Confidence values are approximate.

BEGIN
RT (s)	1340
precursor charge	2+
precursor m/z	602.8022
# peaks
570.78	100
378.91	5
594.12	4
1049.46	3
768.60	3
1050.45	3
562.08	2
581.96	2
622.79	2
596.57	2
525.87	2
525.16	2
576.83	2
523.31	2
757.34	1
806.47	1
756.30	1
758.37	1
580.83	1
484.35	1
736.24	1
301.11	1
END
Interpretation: [TMT6plex]-ATYGNFM[Oxidation]R [90%]
Mods: a TMT 6/10/11-plex tag on the N-terminus and oxidation on M7 | Calculated mass: 1203.5909 Da | Mass error: -0.9 ppm | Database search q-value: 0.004 | From protein: Laminin subunit alpha-2 (LAMA2, P24043) | Location: 1343-1350 | Taxon: Homo sapiens | Measured neutral mass: 1203.590 Da | Order not shown by the fragments: A1-R8
Labelled peaks: -

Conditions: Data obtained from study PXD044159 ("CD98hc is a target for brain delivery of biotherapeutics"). This one is from Homo sapiens. The proteins underwent trypsin digestion. MS instrument: Orbitrap Fusion | fragmentation: CID. Fragment m/z values are accurate only to about 0.5.